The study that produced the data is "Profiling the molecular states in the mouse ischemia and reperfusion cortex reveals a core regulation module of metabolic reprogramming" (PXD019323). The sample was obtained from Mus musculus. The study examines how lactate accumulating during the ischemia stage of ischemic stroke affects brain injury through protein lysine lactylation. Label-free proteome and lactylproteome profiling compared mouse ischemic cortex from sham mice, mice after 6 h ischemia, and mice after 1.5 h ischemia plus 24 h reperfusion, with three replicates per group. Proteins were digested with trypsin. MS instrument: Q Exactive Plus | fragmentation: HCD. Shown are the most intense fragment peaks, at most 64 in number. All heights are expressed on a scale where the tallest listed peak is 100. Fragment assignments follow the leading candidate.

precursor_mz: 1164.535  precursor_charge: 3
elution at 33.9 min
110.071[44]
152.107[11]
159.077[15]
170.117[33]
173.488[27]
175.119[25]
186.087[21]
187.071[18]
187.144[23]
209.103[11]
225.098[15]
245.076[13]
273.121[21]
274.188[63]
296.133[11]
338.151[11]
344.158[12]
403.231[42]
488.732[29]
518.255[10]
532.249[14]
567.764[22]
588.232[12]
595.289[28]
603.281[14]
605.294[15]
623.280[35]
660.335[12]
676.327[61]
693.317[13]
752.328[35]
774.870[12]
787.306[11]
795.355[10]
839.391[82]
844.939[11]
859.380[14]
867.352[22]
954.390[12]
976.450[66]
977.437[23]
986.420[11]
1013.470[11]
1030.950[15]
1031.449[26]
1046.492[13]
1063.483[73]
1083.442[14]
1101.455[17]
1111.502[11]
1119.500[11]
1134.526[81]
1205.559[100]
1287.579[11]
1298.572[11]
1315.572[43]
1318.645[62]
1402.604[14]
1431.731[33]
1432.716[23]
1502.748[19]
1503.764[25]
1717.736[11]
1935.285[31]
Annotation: {"y1": 175.119, "y2": 274.188, "y3": 403.231, "y4": 518.255, "y5": 605.294, "y6": 676.327, "y7": 839.391, "y8": 976.450, "y8++": 488.732, "y9": 1063.483, "y9++": 532.249, "y10": 1134.526, "y10++": 567.764, "y11": 1205.559, "y11++": 603.281, "y12": 1318.645, "y13": 1431.731, "y14": 1502.748, "b2": 187.071, "b6": 623.280, "b7": 752.328, "b8": 867.352, "b9": 954.390, "b10": 1101.455, "b11": 1315.572, "b12": 1402.604, "b15": 1717.736, "b15++": 859.380, "b19++": 1030.950, "b10-H2O": 1083.442, "b11-NH3": 1298.572, "b18-H2O++": 986.420, "a2": 159.077, "a6": 595.289, "internal GQ": 186.087, "internal AH": 209.103, "internal SH": 225.098, "internal ED": 245.076, "internal SGQ": 273.121, "internal SGQA": 344.158, "H immonium": 110.071, "b19++ 13C": 1031.449, "y14 13C": 1503.764}
Top candidate: GEIDAHEDSFK[hydroxyisobutyryl]SADESGQALLAASHYASDEVR - 90%
Calculated mass: 3490.5761 Da
Bond coverage: 23 of 31
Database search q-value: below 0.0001
Protein: Spectrin alpha chain, non-erythrocytic 1 (Sptan1, P16546)
Organism: Mus musculus
Residues the ladder does not order: G1-E2, I3-H6, A13-E15, S16-Q18